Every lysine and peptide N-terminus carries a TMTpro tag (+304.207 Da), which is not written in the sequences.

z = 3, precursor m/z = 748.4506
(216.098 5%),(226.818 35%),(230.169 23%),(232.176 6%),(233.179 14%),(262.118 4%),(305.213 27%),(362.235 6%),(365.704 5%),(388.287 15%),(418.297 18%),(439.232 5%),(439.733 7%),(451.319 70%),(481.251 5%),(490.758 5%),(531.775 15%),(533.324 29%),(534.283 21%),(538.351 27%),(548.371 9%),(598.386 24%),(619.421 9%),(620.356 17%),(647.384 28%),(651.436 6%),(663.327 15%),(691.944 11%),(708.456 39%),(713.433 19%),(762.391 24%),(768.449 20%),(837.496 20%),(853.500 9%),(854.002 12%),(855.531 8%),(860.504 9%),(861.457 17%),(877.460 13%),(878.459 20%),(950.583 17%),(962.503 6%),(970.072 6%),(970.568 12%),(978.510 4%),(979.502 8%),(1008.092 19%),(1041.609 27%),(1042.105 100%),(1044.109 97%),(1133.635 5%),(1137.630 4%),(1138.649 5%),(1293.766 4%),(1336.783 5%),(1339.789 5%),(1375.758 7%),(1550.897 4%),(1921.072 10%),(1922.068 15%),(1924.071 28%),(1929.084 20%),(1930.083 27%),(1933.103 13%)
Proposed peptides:
  GGDEVVKLEGLSK, 99%
PTMs: only the fixed ones
Precursor error: -2.4 ppm
Backbone bonds with an ion: 11 of 12
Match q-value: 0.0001
From protein: ABC transporter, ATP-binding protein (Bd1414, Q6MN48)
Residues: 321-333
Observed mass: 2242.330 Da
Marked peaks:
  305.213 cleaved tag
  362.235 b1
  451.319 y1
  534.283 b3
  538.351 y2
  647.384 b7 2+
  651.436 y3
  663.327 b4
  691.944 y7 2+
  708.456 y4
  762.391 b5
  768.449 b9 2+
  837.496 y5
  853.500 b11 2+
  854.002 b11 2+ 13C
  855.531 y10 2+
  861.457 b6
  950.583 y6
  1293.766 b7

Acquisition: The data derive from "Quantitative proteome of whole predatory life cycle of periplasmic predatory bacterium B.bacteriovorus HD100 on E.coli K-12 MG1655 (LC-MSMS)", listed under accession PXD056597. The sample was obtained from Bdellovibrio bacteriovorus HD100. Peptides were generated by digestion with trypsin. Instrument: Orbitrap Fusion Lumos.